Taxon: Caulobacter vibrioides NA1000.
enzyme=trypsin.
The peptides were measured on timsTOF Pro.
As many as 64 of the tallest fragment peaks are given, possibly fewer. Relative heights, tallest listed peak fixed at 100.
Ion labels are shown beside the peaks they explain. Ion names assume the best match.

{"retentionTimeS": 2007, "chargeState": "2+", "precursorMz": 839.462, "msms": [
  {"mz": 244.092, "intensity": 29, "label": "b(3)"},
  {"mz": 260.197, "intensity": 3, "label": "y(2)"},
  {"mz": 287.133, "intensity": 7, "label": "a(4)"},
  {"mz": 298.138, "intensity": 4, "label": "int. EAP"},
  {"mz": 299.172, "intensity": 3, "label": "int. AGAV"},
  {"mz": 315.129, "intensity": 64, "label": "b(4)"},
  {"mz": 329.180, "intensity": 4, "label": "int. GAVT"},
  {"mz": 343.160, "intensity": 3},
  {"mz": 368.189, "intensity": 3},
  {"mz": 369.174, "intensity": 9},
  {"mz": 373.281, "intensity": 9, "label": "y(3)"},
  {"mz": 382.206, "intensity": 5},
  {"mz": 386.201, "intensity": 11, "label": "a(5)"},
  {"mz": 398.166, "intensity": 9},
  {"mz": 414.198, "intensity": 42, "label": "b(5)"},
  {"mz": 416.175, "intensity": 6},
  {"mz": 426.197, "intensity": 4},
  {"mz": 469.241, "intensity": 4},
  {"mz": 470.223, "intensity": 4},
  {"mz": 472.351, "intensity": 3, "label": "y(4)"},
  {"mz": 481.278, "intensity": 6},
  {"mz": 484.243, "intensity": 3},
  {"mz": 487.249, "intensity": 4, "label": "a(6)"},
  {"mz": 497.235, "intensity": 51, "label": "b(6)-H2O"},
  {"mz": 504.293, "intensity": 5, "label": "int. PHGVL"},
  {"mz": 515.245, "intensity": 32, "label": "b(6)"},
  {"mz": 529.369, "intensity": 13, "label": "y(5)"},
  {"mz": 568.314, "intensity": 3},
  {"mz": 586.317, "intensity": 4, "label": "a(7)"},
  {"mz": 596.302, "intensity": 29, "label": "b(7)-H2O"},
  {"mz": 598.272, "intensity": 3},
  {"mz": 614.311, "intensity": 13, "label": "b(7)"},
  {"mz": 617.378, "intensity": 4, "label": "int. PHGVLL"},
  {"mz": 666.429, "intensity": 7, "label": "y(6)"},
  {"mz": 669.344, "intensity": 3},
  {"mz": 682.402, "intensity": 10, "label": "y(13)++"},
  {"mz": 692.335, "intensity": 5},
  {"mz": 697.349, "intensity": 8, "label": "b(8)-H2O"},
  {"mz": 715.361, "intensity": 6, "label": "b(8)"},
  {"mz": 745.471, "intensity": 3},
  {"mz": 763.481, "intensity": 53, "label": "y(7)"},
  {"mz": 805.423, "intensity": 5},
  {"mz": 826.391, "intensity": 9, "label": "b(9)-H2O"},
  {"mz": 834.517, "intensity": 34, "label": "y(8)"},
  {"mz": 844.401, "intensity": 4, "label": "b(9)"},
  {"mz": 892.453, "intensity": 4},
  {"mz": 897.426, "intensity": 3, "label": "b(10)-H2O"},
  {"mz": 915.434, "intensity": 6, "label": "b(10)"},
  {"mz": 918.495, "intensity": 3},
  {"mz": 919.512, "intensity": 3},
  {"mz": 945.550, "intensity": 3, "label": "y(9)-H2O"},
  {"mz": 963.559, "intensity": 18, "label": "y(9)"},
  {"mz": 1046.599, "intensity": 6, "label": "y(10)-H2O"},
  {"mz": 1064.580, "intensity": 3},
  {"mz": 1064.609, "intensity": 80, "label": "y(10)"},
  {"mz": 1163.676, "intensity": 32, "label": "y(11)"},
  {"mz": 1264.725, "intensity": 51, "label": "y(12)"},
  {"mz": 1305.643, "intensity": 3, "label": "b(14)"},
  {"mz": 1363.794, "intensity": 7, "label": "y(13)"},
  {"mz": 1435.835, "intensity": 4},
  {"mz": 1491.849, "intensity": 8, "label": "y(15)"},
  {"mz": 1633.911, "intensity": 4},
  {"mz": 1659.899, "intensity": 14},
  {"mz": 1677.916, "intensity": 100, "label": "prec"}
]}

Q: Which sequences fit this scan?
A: DAGAVTVTEAPHGVLLK, 99%

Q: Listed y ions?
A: y2, y3, y4, y5, y6, y7, y8, y9, y10, y11, y12, y13 and y15.

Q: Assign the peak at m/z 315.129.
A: At m/z 315.129: b(4), corresponding to the first 4 residues (DAGA), charge 1+.

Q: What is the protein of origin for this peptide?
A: Superoxide dismutase [Cu-Zn] (sodC, P20379), residues 38 to 54.

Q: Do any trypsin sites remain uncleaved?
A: No, none.